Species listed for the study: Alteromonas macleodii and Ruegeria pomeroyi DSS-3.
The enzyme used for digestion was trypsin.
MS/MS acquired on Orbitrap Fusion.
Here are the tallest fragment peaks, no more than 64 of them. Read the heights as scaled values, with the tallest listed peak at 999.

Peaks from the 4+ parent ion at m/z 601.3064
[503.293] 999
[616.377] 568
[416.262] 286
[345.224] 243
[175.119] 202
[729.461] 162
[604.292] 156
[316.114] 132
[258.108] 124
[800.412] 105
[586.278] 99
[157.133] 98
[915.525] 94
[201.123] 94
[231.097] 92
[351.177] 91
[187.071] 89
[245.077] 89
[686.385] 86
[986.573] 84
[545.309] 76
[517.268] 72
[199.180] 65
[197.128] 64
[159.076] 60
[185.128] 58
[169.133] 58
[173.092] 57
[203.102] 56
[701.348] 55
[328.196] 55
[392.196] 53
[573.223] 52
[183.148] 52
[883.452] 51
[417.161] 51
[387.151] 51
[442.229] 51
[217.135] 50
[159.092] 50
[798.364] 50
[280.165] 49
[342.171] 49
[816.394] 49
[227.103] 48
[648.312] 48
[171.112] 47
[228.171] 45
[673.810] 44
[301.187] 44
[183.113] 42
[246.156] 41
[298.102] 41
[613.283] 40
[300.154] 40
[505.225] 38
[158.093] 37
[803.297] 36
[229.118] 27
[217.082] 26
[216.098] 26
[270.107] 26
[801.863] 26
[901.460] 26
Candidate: VKSDSSPVTEADEAADALISAGLR (confident, 99%)
Chemical formula: C100H168N28O40
Precursor mass error: -0.3 ppm
Protein match: 3'(2'),5'-bisphosphate nucleotidase CysQ (cysQ, Q5LWI1)
Position in protein: 34-57
Observed mass: 2401.196 Da
Residues whose order the peaks leave open: V1-K2, S3-S6, E10-A15, G22-L23
Ion assignments:
y1: 175.119
y3: 345.224
y4: 416.262
y5: 503.293
y6: 616.377
y7: 729.461
y9: 915.525
b2: 228.171
b6: 604.292
b7: 701.348
b7^2: 351.177
b8: 800.412
b9: 901.460
b16^2: 801.863
y1-17: 158.093
y3-17: 328.196
b6-18: 586.278
b7-18^2: 342.171
b8-17^2: 392.196
b9-18: 883.452
b9-18^2: 442.229
int(AL-28): 157.133
int(SA): 159.076
int(PV-28): 169.133
int(GL): 171.112
int(VT-18): 183.113
int(AL): 185.128
int(AD): 187.071
int(PV): 197.128
int(VT): 201.123
int(TE-28): 203.102
int(SAG): 216.098
int(DE-28): 217.082
int(TE): 231.097
int(DE): 245.077
int(AAD): 258.108
int(EAD-18): 298.102
int(DAL): 300.154
int(EAD): 316.114
int(DSSP): 387.151
int(TEAD): 417.161
int(PVTEAD): 613.283